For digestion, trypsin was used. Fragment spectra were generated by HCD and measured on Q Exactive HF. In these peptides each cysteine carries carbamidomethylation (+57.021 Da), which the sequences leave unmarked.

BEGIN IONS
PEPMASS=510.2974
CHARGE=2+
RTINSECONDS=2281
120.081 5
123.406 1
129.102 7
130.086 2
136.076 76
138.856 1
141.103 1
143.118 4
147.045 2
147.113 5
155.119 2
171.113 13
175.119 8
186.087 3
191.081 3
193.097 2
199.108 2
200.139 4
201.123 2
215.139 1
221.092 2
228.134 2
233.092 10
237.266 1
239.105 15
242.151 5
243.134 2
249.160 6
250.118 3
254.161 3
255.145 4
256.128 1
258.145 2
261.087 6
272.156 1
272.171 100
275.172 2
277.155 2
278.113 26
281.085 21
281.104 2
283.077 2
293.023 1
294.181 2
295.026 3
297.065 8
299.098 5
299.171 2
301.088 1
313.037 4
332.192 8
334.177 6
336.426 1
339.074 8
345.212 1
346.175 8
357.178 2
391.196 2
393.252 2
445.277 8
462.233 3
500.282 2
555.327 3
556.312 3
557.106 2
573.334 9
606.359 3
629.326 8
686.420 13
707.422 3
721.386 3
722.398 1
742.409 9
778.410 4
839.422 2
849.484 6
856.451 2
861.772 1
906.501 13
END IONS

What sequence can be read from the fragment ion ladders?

Precursor m/z 510.2974, charge 2+, neutral mass 1018.580 Da.

y ladder (C-terminus first), start = water + proton (19.018):
y1 147.113: +128.095 = K
y2 275.172: +128.059 = Q
y3 332.192: +57.020 = G
y4 445.277: +113.085 = L/I
y5 573.334: +128.057 = Q
y6 686.420: +113.086 = L/I
y7 849.484: +163.064 = Y
y8 906.501: +57.017 = G
Subtract the last y ion from the whole peptide (MH+): 113.09 = L/I

From the N-terminus, the b series, with one proton (1.007) as its origin:
b2 171.113: +170.106 = a gap that could be A + V, or G + L/I
b3 334.177: +163.064 = Y

Peptide: LGYIQLGQK | calculated mass: 1018.581 Da. Telling L from I takes more than these masses.

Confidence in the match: 99%
Peak identities:
136.076,immonium Y
171.113,b(2)
906.501,y(8)
686.420,y(6)
573.334,y(5)
445.277,y(4)
332.192,y(3)
129.102,y(1)-H2O
334.177,b(3)
849.484,y(7)
147.113,y(1)
143.118,a(2)
556.312,y(5)-NH3
462.233,int. GYIQ
299.171,int. QLG
856.451,b(8)-NH3
130.086,y(1)-NH3
275.172,y(2)
258.145,y(2)-NH3